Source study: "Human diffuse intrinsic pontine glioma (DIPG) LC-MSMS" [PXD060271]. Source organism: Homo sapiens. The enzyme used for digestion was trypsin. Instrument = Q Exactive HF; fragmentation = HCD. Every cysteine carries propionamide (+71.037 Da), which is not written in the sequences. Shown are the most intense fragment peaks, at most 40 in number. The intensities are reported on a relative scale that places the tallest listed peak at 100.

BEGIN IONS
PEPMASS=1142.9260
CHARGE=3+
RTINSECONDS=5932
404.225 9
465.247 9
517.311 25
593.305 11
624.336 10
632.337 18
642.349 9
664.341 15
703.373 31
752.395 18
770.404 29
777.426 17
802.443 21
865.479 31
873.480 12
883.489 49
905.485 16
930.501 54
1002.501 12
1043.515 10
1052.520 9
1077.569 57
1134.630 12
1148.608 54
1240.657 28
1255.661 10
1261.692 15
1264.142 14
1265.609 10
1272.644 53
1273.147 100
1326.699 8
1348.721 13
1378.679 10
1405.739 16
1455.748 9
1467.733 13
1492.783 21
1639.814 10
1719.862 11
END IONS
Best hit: LAEGTGLQIPPAAQQALQM[Oxidation]SGSLAFGAVADLQTR (prob. 0.99)
Elemental formula: C148H244N42O49S; Intensity explained: 75%; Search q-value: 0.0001; Protein's organism: Homo sapiens; Neutral mass: 3425.756 Da
Peak labels: y3 404.23 | internal PPAAQ 465.25 | y4 517.31 | internal PPAAQQ 593.31 | b7-H2O 624.34 | y5 632.34 | b7 642.35 | y6 703.37 | b8-H2O 752.40 | b8 770.40 | y7 802.44 | b9-H2O 865.48 | y8 873.48 | b9 883.49 | y9 930.50 | y10 1077.57 | y25-CH4SO^2 1240.66 | y12 1261.69 | y25-NH3^2 1264.14 | y25^2 1272.64 | y25^2 iso1 1273.15 | y13 1348.72 | y14 1405.74 | y15 1492.78 | y16 1639.81